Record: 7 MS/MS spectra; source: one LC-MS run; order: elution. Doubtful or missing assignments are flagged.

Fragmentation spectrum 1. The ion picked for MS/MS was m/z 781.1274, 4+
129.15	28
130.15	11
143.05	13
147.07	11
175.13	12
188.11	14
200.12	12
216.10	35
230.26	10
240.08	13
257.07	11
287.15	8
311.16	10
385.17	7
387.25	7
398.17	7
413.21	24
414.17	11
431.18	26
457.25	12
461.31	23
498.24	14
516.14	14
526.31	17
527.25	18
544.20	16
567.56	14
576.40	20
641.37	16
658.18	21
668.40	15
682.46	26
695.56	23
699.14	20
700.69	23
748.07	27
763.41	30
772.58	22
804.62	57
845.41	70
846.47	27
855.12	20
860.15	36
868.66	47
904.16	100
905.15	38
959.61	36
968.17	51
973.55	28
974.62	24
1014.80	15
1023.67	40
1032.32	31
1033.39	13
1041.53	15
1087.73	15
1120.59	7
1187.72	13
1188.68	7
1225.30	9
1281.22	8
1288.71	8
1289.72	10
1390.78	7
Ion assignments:
147.07	y1 +K
461.31	y3 +WK
576.40	y4 +D
845.41	y7 +PGD
973.55	y8 +K
1288.71	y11 +TTI
695.56	y12 2+ +T
804.62	y14 2+ +SM
868.66	y15 2+ +Q
904.16	y16 2+ +A
1032.32	y18 2+ +QQ
1289.72	y23 2+
860.15	y23 3+
216.10	b2 +NT
431.18	b4 +NT
544.20	b5 +I
387.25	b7 2+ +NN[+0.9840]
129.15	y1-H2O
413.21	b4-H2O
526.31	b5-H2O
527.25	b5-NH3
641.37	b6-NH3
1041.53	b10-H2O
188.11	a2
968.17	y17 2+ or b18 2+
1187.72	y10 or b22 2+
846.47	y7 13C
ID: NTNTINN[+0.9840]GTQQQAQSMTTTIKPGDDWKK
Probability: 0.55
Competing matches: NTNTINNGTQQ[+0.9840]QAQSMTTTIKPGDDWKK 0.10; NTNTINNGTQQQ[+0.9840]AQSMTTTIKPGDDWKK 0.10; NTNTINNGTQ[+0.9840]QQAQSMTTTIKPGDDWKK 0.10; something else 0.15
Taxon: Homo sapiens; Observed mass: 3120.480 Da

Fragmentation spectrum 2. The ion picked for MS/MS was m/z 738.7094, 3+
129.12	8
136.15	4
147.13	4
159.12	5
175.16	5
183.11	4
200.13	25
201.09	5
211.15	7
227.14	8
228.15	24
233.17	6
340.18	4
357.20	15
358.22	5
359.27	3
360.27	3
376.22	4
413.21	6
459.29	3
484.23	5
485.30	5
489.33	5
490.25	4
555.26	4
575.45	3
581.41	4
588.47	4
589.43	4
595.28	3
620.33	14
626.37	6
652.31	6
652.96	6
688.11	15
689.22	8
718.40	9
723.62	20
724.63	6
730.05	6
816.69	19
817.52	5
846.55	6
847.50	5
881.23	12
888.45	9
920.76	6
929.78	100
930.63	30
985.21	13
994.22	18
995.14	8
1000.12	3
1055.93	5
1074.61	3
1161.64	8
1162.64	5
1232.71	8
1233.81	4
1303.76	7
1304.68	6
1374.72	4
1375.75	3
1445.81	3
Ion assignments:
147.13	y1 +K
589.43	y5
718.40	y6 +E
846.55	y7 +K
1074.61	y9 +EV
1161.64	y10 +S
581.41	y10 2+
1232.71	y11 +A
1303.76	y12 +A
652.31	y12 2+
1374.72	y13 +A
688.11	y13 2+
1445.81	y14 +A
723.62	y14 2+
816.69	y15 2+ +W
881.23	y16 2+ +E
929.78	y17 2+ +P
620.33	y17 3+
994.22	y18 2+ +E
228.15	b2 +NL
357.20	b3 +E
129.12	y1-H2O
985.21	y18-H2O 2+
211.15	b2-NH3
340.18	b3-NH3
626.37	b12-H2O 2+
200.13	a2
555.26	a5
159.12	W immonium
358.22	b3 13C
1162.64	y10 13C
1233.81	y11 13C
1304.68	y12 13C
1375.75	y13 13C
ID: NLEPEWAAAASEVKEQTK[+27.9949]GK
Probability: 0.85
Competing matches: something else 0.15
PTMs: formylation on K18; Error: +4.5 ppm; Bond coverage: 14 of 19; Taxon: Homo sapiens; Observed mass: 2213.106 Da

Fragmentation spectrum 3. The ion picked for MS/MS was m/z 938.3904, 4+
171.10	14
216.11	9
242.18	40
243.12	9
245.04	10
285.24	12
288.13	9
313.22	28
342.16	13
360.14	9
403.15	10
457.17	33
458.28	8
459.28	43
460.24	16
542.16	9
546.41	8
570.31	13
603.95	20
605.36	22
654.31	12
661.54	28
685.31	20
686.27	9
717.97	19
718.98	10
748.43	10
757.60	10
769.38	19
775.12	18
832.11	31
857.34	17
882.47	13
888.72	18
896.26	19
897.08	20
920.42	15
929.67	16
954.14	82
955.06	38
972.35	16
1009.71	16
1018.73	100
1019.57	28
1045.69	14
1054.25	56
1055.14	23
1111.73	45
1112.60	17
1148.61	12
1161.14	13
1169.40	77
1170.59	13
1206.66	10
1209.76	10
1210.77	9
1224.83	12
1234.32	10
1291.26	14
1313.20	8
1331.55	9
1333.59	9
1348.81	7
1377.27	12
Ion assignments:
459.28	y5
1206.66	y11
603.95	y11 2+
661.54	y12 2+ +D
717.97	y13 2+ +I
775.12	y14 2+ +N
832.11	y15 2+ +N
954.14	y17 2+ +DE
1018.73	y18 2+ +E
1054.25	y19 2+ +A
1111.73	y20 2+ +D
1291.26	y23 2+ +DED
1348.81	y24 2+ +D
1377.27	y25 2+ +G
171.10	b2 +VA
242.18	b3 +A
313.22	b4 +A
654.31	b7 +PDE
769.38	b8 +D
882.47	b9 +L
285.24	a4
288.13	y3-NH3 or y6 2+
1169.40	y21 2+ or b12
460.24	y5 13C
ID: VAAAPDEDLDGDDEDDAEDENNIDNRTNFDGPSAK selected as M+1
Probability: 0.45
Competing matches: VAAAPDEDLDGDDEDDAEDENN[+0.9840]IDNRTNFDGPSAK 0.15; VAAAPDEDLDGDDEDDAEDEN[+0.9840]NIDNRTNFDGPSAK 0.15; something else 0.25
Observed mass: 3749.532 Da (M+1 peak)

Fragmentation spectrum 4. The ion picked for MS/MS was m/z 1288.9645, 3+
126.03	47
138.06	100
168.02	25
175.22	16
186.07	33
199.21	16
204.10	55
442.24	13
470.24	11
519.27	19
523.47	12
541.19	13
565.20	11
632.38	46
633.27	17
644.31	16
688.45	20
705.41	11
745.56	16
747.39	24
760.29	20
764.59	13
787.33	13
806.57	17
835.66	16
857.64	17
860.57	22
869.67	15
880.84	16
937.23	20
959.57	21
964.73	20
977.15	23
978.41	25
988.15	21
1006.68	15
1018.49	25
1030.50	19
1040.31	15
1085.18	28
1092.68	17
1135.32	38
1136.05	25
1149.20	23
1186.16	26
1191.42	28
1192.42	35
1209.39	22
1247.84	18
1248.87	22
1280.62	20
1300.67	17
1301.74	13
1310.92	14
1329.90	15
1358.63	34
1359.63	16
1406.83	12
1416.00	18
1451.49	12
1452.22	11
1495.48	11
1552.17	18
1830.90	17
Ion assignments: none
ID: not identified
Observed mass: 3863.872 Da

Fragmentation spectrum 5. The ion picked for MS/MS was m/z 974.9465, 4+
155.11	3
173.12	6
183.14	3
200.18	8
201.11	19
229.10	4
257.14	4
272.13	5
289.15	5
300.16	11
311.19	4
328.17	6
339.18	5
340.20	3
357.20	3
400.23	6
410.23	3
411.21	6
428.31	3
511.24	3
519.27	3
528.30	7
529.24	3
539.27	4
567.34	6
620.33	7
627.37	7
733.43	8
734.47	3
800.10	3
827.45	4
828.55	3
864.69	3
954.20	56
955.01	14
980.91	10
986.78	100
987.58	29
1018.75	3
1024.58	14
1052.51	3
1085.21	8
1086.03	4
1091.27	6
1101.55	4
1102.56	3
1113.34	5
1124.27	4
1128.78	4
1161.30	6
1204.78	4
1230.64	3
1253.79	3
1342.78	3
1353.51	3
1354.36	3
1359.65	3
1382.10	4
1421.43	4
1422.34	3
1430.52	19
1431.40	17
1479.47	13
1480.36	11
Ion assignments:
519.27	y4
620.33	y5 +T
733.43	y6 +L
1101.55	y10
1230.64	y11 +E
1359.65	y12 +E
1253.79	y21 2+
954.20	y25 3+
1479.47	y26 2+ +P
986.78	y26 3+
1024.58	y27 3+ +L
201.11	b2 +AE
272.13	b3 +A
400.23	b4 +Q
528.30	b5 +Q
627.37	b6 +V
827.45	b8 +EA
1204.78	y21-H3PO4 2+
183.14	b2-H2O
511.24	b5-NH3
173.12	a2
980.91	y26-NH3 3+ or y26-H2O 3+
1430.52	y25 2+ or y26-H3PO4 2+
529.24	b5 13C
734.47	y6 13C
1102.56	y10 13C
ID: AEAQQVEALPGPSLDQWHRS[+79.9663]AGEEEDGPVLTDEQK
Probability: 0.55
Competing matches: AEAQQVEALPGPS[+79.9663]LDQWHRSAGEEEDGPVLTDEQK 0.30
Taxon: Homo sapiens; Observed mass: 3895.757 Da

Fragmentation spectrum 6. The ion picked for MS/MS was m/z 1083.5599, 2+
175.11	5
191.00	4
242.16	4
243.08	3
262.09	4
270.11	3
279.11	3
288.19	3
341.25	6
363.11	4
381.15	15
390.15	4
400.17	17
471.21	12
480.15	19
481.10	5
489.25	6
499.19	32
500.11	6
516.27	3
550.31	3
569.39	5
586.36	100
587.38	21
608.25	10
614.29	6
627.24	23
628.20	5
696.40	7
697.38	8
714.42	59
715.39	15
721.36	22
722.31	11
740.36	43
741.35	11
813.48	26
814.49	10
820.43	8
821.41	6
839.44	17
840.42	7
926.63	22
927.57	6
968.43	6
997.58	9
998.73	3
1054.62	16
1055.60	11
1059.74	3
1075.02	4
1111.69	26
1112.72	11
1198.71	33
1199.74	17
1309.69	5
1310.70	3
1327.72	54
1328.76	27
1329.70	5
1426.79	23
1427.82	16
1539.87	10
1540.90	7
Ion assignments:
175.11	y1 +R
288.19	y2 +L
516.27	y4 +VE
839.44	y7 +Q[+0.9840]HG
997.58	y9 +GT
499.19	y9 2+
1426.79	y12 +QWD
740.36	b6
1054.62	b8 +QW
1327.72	b11 +DGT
270.11	y2-H2O
400.17	y3-NH3
381.15	b3-H2O
480.15	b4-H2O
608.25	b5-H2O
1309.69	b11-H2O
1198.71	a10
481.10	b4-H2O 13C
741.35	b6 13C
998.73	y9 13C
1055.60	b8 13C
1328.76	b11 13C
1427.82	y12 13C
ID: LERVKNQWDGTQ[+0.9840]HGVELR
Probability: 0.45
Competing matches: LER[+0.9840]VKNQWDGTQHGVELR 0.20; LERVKNQ[+0.9840]WDGTQHGVELR 0.10; LERVKN[+0.9840]QWDGTQHGVELR 0.05; something else 0.20
Observed mass: 2165.105 Da

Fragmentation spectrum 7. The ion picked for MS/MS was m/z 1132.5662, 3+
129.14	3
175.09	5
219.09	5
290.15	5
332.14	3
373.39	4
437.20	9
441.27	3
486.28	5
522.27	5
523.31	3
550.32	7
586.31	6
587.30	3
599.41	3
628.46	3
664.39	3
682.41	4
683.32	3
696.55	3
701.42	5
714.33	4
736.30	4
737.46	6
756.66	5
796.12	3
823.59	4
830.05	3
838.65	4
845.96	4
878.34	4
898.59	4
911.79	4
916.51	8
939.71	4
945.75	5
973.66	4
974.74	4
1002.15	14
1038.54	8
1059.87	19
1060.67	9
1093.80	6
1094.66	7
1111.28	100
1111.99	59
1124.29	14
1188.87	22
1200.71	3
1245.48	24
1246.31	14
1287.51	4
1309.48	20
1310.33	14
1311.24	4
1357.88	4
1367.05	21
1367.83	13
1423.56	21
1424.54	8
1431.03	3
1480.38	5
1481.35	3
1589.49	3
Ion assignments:
175.09	y1 +R
682.41	y6
838.65	y7 +R
628.46	y12 2+
1124.29	y21 2+
1188.87	y22 2+ +E
1245.48	y23 2+ +L
1309.48	y24 2+ +K
1367.05	y25 2+ +D
1423.56	y26 2+ +I
1480.38	y27 2+ +I
1589.49	y29 2+ +AM[+15.9949]
219.09	b2 +AF
290.15	b3 +A
437.20	b4 +M[+15.9949]
550.32	b5 +I
1200.71	b22 2+
1357.88	b25 2+ +ASR
664.39	y6-H2O
522.27	a5
1059.87	y20 2+ or y29 3+
ID: AFAM[+15.9949]IIDKLEEDIS[+27.9949]SSMTNSTAASRPPVTLR
Probability: 0.25
Competing matches: AFAM[+15.9949]IIDKLEEDISS[+27.9949]SMTNSTAASRPPVTLR 0.25; AFAM[+15.9949]IIDKLEEDISSS[+27.9949]MTNSTAASRPPVTLR 0.25; AFAM[+15.9949]IIDKLEEDISSSMT[+27.9949]NSTAASRPPVTLR 0.10; something else 0.15
Observed mass: 3394.677 Da

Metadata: The biological material was derived from Homo sapiens. The peptides come from proteins digested with trypsin. Mass spectrometer Orbitrap Fusion, fragmentation HCD. The fragment scans are low resolution (about ±0.5 m/z).